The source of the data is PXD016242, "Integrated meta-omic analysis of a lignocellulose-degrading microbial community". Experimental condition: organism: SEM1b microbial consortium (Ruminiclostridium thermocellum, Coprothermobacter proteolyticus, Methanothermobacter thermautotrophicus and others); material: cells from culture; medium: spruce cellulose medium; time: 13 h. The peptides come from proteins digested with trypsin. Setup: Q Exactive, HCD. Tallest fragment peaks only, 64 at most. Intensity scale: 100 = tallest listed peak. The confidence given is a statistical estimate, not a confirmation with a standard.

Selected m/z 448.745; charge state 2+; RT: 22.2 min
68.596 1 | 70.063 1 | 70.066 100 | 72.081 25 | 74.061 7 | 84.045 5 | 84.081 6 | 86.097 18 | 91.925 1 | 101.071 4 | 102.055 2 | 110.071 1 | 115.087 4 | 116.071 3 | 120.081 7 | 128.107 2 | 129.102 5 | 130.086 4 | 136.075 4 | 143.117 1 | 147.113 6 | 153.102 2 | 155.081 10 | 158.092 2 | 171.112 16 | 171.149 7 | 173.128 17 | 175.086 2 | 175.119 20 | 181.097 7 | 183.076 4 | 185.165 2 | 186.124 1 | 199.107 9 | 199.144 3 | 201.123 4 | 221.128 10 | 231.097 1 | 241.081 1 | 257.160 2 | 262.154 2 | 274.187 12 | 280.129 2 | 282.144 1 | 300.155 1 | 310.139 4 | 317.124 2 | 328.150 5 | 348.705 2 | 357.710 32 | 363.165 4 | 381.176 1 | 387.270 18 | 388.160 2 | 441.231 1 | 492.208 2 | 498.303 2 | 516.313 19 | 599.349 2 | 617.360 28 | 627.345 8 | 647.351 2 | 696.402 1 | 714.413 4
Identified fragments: 175.12 y1 +R, 274.19 y2 +V, 387.27 y3 +L, 516.31 y4 +E, 617.36 y5 +T, 714.41 y6 +P, 357.71 y6++, 183.08 b2 +[Gln->pyro-Glu]-QA, 280.13 b3 +P, 381.18 b4 +T, 158.09 y1-NH3, 257.16 y2-NH3, 498.30 y4-H2O, 599.35 y5-H2O, 696.40 y6-H2O, 348.71 y6-H2O++, 363.17 b4-H2O, 492.21 b5-H2O, 84.05 a1, 155.08 a2, 171.11 PT-CO internal, 181.10 PT-H2O internal, 199.11 PT internal, 231.10 TE internal, 310.14 PTE-H2O internal, 328.15 PTE internal, 441.23 PTEL internal, 70.07 imm. P, 72.08 imm. V, 74.06 imm. T, 86.10 imm. L/I, 101.07 imm. Q, 102.06 imm. E
Ranking:
1. [Gln->pyro-Glu]-QAPTELVR 99%
Elemental formula: C39H65N11O13 | Explained intensity: 77% | From protein: Tyrosine phenol-lyase (Beta-tyrosinase) (COPRO5265_1547, B5Y6C5) | Location: 389-396 | Organism: Coprothermobacter proteolyticus | Observed mass: 895.475 Da